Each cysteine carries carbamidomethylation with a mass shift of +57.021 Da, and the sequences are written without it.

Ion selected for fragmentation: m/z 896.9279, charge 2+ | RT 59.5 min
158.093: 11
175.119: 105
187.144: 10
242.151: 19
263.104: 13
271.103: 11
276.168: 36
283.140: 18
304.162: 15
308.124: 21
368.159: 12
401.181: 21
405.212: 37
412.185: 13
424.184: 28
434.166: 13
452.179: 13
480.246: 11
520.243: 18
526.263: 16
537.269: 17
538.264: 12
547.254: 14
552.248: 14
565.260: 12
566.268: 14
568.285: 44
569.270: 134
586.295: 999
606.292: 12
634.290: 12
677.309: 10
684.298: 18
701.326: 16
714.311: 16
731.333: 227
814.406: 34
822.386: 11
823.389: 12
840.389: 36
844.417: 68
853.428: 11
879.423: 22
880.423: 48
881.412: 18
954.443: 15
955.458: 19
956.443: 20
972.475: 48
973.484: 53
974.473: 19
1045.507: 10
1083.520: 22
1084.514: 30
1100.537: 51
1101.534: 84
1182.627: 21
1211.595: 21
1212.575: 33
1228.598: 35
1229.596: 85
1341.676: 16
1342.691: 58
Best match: GSSGYLQQQLPNDETR
Conf.: 99%
Elemental formula: C74H117N23O29 | Mass error: +1.4 ppm | Cleavages seen: 10 of 15 | Source protein: DUF1907 domain-containing protein (101745847, A0A8R2QUA0)
What each peak is: y1+ = 175.119, y2+ = 276.168, y3+ = 405.212, y4+ = 520.243, y6+ = 731.333, y7+ = 844.417, y8+ = 972.475, y9+ = 1100.537, y10+ = 1228.598, y11+ = 1341.676, b5+ = 452.179, b6+ = 565.260, y1-NH3+ = 158.093, y6-NH3+ = 714.311, y8-NH3+ = 955.458, y9-NH3+ = 1083.520, y10-NH3++ = 606.292, b4-H2O+ = 271.103, b5-H2O+ = 434.166, b6-H2O+ = 547.254, b10-NH3+ = 1045.507, a5+ = 424.184, a6+ = 537.269, SGY internal = 308.124, y8+ 13C = 973.484, y9-NH3+ 13C = 1084.514

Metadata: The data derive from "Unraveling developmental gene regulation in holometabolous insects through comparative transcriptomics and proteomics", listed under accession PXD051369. Origin (species): Bombyx mori. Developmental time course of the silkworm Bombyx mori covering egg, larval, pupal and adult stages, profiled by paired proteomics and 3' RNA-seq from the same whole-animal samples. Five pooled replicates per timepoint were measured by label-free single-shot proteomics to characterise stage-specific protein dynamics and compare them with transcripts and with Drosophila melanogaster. Sample conditions: material: whole animal; time: egg, freshly laid (white); stage: egg. The proteins were cleaved with trypsin. Measured on Orbitrap Exploris 480 (HCD).